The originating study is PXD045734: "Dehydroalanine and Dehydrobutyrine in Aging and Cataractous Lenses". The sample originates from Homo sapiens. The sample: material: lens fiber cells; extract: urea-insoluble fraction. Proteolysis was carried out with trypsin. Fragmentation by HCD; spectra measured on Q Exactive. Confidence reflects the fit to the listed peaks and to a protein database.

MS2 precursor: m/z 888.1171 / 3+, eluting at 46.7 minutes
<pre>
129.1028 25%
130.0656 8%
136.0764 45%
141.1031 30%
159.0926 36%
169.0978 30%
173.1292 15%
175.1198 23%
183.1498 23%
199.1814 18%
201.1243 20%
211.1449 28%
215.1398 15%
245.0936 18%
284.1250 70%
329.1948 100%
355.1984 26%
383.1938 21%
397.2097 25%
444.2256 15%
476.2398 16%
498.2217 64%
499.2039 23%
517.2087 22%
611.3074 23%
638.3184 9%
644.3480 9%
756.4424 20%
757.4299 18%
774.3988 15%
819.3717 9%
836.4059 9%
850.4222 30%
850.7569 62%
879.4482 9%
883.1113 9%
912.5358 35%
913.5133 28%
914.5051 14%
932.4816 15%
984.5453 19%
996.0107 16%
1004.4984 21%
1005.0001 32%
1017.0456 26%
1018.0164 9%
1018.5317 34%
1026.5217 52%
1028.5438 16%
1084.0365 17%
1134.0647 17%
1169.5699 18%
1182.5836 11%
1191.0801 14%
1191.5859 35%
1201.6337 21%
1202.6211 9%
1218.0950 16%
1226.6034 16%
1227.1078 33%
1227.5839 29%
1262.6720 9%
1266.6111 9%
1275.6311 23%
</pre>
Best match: IPADVDPLTITSSLSSDGVLTVNGPR with a calcium ion in place of two protons (+37.947 Da) (unlocalised) (confidence 40%)
Observed mass: 2661.329 Da
Assignments: y1+ (175.1198), y3+ (329.1948), y7+ (756.4424), y9+ (912.5358), y20++ (1026.5217), y21++ (1084.0365), y23++ (1191.0801), y24++ (1226.6034), y25+++ (850.4222), b2+ (211.1449), b4+ (397.2097), b6+ (611.3074), y20-NH3++ (1018.0164), y24-NH3++ (1218.0950), y25-NH3++ (1266.6111), a2+ (183.1498), int. PAD (284.1250), int. PADV (383.1938), int. PADVD (498.2217), y25+++ M+1 (850.7569), y23++ M+1 (1191.5859), y24++ M+1 (1227.1078)